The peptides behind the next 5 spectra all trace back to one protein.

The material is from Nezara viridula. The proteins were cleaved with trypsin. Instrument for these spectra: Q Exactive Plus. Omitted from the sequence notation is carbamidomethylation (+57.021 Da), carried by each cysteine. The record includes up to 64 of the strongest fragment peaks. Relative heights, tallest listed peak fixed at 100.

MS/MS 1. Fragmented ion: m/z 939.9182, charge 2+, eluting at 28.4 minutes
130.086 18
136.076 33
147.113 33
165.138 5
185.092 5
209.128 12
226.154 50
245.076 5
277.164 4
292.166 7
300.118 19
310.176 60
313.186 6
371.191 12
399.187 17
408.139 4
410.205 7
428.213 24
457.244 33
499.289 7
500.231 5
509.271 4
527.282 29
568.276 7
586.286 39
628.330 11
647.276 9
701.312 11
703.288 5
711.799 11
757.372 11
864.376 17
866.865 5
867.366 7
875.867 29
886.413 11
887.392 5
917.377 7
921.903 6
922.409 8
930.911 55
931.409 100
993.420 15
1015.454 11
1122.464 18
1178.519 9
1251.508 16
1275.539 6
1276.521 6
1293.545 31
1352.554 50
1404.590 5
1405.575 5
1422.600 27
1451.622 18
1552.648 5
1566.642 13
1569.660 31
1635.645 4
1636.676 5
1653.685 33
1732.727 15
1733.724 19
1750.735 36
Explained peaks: y(1) +K at 147.11; y(2) +Y at 310.18; y(3) +F at 457.24; y(4) +E at 586.29; y(5) +D at 701.31; y(6) +Y at 864.38; y(7) +E at 993.42; y(8) +E at 1122.46; y(9) +E at 1251.51; y(10) +T at 1352.55; y(11) +V at 1451.62; y(12) +D at 1566.64; y(13) +S at 1653.69; y(14) +P at 1750.74; y(14)++ at 875.87; b(2) +KP at 226.15; b(3) +S at 313.19; b(4) +D at 428.21; b(5) +V at 527.28; b(6) +T at 628.33; b(7) +E at 757.37; b(8) +E at 886.41; b(9) +E at 1015.45; b(10) +Y at 1178.52; b(11) +D at 1293.55; b(11)++ at 647.28; b(12) +E at 1422.60; b(12)++ at 711.80; b(13) +F at 1569.66; b(14) +Y at 1732.73; b(14)++ at 866.87; y(1)-NH3 at 130.09; y(2)-H2O at 292.17; y(4)-H2O at 568.28; b(2)-NH3 at 209.13; b(4)-H2O at 410.21; b(5)-H2O at 509.27; b(11)-H2O at 1275.54; b(11)-NH3 at 1276.52; b(12)-H2O at 1404.59; b(12)-NH3 at 1405.58; b(12)-NH3++ at 703.29; a(5) at 499.29; prec-H2O++ at 930.91; prec-NH3++ at 931.41; int(PS) at 185.09; int(DE) at 245.08; int(PSD) at 300.12; int(PSDV) at 399.19; int(EYD) at 408.14; int(PSDVT) at 500.23; immonium Y at 136.08; b(14)++ 13C at 867.37; b(14) 13C at 1733.72
Call: KPSDVTEEEYDEFYK - 99%

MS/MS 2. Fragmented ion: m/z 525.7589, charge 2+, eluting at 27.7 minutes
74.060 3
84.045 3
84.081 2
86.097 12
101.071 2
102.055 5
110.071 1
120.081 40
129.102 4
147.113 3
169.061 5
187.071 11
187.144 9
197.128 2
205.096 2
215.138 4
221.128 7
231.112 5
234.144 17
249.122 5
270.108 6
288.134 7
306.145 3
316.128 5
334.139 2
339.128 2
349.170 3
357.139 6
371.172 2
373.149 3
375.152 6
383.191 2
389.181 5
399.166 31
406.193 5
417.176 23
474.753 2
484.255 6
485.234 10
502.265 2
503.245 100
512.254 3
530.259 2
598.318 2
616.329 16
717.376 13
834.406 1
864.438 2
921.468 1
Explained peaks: y(1) +K at 147.11; y(2) +S at 234.14; y(3) +D at 349.17; y(4) +G at 406.19; y(5) +P at 503.25; y(6) +L at 616.33; y(7) +T at 717.38; y(8) +F at 864.44; y(9) +G at 921.47; b(2) +EG at 187.07; b(3) +F at 334.14; y(1)-H2O at 129.10; y(5)-H2O at 485.23; y(6)-H2O at 598.32; b(2)-H2O at 169.06; b(3)-H2O at 316.13; b(4)-H2O at 417.18; b(5)-H2O at 530.26; a(1) at 102.06; a(3) at 306.15; int(TL-CO) at 187.14; int(TL-H2O) at 197.13; int(GF) at 205.10; int(TL) at 215.14; int(FT-CO) at 221.13; int(FT-H2O) at 231.11; int(FT) at 249.12; int(PGD) at 270.11; int(PGDS) at 357.14; int(LPGD) at 383.19; immonium T at 74.06; immonium E-H2O at 84.05; immonium K-NH3 at 84.08; immonium L/I at 86.10; immonium F at 120.08
Call: EGFTLPGDSK - 99%

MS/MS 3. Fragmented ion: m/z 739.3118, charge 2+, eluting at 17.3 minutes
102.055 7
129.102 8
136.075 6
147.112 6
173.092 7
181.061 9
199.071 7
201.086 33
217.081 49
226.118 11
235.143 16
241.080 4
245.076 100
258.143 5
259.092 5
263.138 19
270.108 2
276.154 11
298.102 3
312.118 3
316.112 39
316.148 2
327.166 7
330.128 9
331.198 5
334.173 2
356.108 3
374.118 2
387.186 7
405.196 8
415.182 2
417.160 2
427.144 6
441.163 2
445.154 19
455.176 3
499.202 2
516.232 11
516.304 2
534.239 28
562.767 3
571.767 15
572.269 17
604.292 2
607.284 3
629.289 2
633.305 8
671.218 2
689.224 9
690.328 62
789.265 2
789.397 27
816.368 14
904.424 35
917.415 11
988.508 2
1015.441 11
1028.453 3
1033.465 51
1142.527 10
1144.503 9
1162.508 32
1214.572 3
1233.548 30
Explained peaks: y(1) +K at 147.11; y(2) +E at 276.15; y(3) +E at 405.20; y(4) +E at 534.24; y(5) +V at 633.31; y(6) +G at 690.33; y(7) +V at 789.40; y(8) +D at 904.42; y(9) +E at 1033.47; y(10) +E at 1162.51; y(11) +A at 1233.55; b(2) +DE at 245.08; b(3) +A at 316.11; b(4) +E at 445.15; b(6) +ED at 689.22; y(1)-H2O at 129.10; y(2)-H2O at 258.14; y(3)-H2O at 387.19; y(4)-H2O at 516.23; y(10)-H2O at 1144.50; b(3)-H2O at 298.10; b(4)-H2O at 427.14; b(6)-H2O at 671.22; a(2) at 217.08; a(4) at 417.16; int(EA-CO) at 173.09; int(EA) at 201.09; int(EE-H2O) at 241.08; int(EE) at 259.09; int(EAE-H2O) at 312.12; int(EAE) at 330.13; int(EED-H2O) at 356.11; int(EED) at 374.12; int(GVEE) at 415.18; immonium E at 102.06
Call: DEAEEDVGVEEEK - 99%

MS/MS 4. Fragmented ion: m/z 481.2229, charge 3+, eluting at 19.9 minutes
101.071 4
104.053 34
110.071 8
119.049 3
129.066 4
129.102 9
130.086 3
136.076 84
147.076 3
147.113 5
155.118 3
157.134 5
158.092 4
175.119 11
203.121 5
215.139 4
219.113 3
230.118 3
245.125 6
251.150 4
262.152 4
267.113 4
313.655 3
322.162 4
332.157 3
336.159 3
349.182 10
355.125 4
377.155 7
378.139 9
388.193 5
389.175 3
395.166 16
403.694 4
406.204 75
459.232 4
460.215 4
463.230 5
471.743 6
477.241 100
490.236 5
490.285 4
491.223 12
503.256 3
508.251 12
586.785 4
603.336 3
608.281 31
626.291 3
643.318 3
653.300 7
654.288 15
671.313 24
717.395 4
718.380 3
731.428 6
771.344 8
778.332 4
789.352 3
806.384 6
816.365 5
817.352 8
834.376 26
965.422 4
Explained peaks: y(1) +R at 175.12; y(2) +S at 262.15; y(3) +S at 349.18; y(4) +G at 406.20; y(5) +A at 477.24; y(6) +M at 608.28; y(7) +Y at 771.34; b(3) +QEH at 395.17; b(4) +I at 508.25; b(5) +Y at 671.31; b(5)++ at 336.16; b(6) +Y at 834.38; b(7) +M at 965.42; y(1)-NH3 at 158.09; y(2)-NH3 at 245.13; y(3)-NH3 at 332.16; y(4)-H2O at 388.19; y(4)-NH3 at 389.18; y(5)-H2O at 459.23; y(5)-NH3 at 460.22; y(5)-H2O++ at 230.12; b(3)-H2O at 377.16; b(3)-NH3 at 378.14; b(4)-H2O at 490.24; b(4)-NH3 at 491.22; b(5)-H2O at 653.30; b(5)-NH3 at 654.29; b(6)-H2O at 816.37; b(6)-NH3 at 817.35; a(1) at 101.07; a(5) at 643.32; a(6) at 806.38; int(AG) at 129.07; int(HI) at 251.15; immonium M at 104.05; immonium H at 110.07; immonium Y at 136.08
Call: QEHIYYMAGSSR - 99%

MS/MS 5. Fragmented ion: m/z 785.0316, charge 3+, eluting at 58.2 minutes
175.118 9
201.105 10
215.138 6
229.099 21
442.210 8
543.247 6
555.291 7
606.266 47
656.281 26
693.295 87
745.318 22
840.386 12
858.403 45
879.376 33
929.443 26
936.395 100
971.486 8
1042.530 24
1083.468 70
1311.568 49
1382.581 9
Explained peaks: y(1) +R at 175.12; y(5) at 606.27; y(6) +S at 693.30; y(7) +W at 879.38; y(8) +G at 936.40; y(9) +F at 1083.47; y(11) +PM at 1311.57; y(11)++ at 656.28; y(12) +A at 1382.58; b(2) +LT at 215.14; b(7) at 745.32; b(8) +L at 858.40; b(9) +I at 971.49; b(10) +A at 1042.53; b(8)-H2O at 840.39; int(PM-CO) at 201.11; int(PM) at 229.10; int(PCAL) at 442.21; int(PCALI) at 555.29
Call: LTDSPCALIAPMFGWSGNMER - 99%

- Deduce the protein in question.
  Heat shock protein 83 (NEZAVI_LOCUS5334, A0A9P0H114).

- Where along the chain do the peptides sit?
  DEAEEDVGVEEEK (298-310), KPSDVTEEEYDEFYK (339-353), QEHIYYMAGSSR (526-537), EGFTLPGDSK (585-594), LTDSPCALIAPMFGWSGNMER (628-648).

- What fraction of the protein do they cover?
  They account for 71 of the protein's 778 residues (9%).